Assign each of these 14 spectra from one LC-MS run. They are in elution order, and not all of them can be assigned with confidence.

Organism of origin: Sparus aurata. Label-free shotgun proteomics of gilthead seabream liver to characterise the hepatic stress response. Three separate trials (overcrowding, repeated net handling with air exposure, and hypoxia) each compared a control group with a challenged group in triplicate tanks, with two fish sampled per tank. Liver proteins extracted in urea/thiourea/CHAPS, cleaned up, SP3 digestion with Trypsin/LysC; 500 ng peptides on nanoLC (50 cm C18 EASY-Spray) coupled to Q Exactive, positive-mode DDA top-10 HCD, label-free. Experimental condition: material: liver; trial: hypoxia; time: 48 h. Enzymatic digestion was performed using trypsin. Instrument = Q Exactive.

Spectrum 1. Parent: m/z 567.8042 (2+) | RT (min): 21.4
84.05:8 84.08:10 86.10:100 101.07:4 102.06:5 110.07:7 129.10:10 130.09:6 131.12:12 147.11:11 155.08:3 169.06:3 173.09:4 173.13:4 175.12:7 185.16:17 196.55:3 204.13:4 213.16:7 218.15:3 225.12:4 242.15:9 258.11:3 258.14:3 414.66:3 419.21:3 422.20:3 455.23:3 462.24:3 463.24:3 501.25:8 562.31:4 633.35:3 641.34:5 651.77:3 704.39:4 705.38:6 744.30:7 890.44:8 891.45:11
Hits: unassigned

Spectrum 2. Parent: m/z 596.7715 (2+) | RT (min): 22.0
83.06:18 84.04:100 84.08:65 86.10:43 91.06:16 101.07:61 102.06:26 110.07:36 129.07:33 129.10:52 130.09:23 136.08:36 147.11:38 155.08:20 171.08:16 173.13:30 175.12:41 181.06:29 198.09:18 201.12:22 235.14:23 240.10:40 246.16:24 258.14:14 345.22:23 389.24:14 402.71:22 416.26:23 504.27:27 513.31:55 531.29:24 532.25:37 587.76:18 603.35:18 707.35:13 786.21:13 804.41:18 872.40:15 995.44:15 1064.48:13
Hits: no confident match

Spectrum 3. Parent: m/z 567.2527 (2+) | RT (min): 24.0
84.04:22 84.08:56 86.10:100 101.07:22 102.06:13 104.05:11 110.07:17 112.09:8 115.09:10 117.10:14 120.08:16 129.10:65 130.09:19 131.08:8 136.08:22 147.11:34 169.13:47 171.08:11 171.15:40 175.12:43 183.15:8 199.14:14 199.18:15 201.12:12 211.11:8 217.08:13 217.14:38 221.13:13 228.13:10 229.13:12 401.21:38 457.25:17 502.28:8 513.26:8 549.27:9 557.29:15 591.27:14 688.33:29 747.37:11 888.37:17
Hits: unknown

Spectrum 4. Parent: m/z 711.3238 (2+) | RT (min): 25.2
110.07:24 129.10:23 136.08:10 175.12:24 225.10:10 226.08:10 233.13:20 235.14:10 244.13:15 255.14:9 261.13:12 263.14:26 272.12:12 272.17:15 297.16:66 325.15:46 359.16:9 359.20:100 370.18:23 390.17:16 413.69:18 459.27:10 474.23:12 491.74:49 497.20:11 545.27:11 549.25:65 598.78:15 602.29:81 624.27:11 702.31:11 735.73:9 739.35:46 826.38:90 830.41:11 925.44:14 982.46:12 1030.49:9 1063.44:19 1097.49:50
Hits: not identified

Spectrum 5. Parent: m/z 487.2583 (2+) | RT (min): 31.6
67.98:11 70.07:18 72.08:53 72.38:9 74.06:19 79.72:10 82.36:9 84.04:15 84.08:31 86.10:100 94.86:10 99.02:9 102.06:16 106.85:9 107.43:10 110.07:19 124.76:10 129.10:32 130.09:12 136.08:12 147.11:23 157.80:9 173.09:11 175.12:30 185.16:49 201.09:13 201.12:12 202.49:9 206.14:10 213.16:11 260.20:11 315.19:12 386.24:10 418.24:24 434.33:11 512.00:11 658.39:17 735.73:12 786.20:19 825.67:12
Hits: not identified

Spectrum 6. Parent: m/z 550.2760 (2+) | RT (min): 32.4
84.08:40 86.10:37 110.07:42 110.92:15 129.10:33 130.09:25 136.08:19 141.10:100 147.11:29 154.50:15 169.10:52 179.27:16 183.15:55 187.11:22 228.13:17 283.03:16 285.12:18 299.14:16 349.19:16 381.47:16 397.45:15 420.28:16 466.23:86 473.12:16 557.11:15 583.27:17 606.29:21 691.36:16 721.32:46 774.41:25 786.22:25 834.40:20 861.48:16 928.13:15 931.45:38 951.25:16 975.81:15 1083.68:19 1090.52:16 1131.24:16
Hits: no peptide assigned

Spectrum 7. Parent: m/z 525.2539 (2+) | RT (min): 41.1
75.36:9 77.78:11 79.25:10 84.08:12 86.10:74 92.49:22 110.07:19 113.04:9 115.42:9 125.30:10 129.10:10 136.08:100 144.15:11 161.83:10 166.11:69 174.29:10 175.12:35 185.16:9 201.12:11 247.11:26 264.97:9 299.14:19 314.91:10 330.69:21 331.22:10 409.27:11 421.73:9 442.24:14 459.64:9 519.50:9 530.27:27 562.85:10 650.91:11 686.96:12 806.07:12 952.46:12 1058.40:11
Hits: unknown

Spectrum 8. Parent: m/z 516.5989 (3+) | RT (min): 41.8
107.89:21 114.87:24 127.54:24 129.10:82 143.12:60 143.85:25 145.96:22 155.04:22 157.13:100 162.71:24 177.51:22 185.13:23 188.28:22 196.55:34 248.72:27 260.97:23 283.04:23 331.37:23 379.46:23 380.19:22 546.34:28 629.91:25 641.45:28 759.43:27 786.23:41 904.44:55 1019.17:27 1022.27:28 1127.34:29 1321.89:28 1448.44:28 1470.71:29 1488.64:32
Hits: {"ALMAEKPETEAMVK": 0.60}
Peak labels:
y1-H2O 129.10
a2 157.13
b2 185.13
y8 904.44

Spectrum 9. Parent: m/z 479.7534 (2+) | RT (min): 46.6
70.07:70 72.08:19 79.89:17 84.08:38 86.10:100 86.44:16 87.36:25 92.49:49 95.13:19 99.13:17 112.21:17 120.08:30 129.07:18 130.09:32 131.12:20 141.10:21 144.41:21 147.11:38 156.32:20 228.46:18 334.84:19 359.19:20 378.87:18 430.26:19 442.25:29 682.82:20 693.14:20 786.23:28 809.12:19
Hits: none found

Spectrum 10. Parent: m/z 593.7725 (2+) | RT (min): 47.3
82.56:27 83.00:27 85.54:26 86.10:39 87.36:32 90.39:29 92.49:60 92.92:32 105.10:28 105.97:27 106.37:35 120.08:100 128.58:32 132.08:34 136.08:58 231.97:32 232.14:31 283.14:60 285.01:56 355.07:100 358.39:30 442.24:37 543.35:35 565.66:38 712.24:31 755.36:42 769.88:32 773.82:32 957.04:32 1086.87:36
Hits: {"QDPNWWQGR": 0.40}
Peak labels:
y2 232.14

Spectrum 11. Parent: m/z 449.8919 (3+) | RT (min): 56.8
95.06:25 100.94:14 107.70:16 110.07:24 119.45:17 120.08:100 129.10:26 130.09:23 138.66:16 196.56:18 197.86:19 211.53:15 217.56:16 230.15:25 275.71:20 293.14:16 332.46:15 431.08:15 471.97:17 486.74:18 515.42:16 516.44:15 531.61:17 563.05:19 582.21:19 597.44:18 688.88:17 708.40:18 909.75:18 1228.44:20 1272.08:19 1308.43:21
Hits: {"KTEEPEETEKK": 0.30}
Peak labels:
y1-H2O 129.10
y1-NH3 130.09
b2 230.15
b5 2+ 293.14
y8-NH3 2+ 486.74

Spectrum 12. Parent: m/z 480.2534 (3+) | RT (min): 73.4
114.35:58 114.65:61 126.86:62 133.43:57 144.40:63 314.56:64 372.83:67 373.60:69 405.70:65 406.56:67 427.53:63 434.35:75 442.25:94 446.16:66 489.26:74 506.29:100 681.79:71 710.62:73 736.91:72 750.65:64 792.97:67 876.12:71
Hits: no reliable match

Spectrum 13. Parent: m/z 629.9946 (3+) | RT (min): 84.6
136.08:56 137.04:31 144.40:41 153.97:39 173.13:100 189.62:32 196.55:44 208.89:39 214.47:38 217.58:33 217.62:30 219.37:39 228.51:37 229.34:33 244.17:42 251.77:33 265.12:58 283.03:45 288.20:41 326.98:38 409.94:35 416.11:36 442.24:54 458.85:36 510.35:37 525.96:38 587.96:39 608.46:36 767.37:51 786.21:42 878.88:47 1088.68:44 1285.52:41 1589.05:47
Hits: not identified

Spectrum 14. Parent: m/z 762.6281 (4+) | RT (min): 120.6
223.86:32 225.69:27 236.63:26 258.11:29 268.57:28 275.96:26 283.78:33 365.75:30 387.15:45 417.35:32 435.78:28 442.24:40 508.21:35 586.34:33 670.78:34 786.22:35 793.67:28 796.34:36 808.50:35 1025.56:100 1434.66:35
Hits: unknown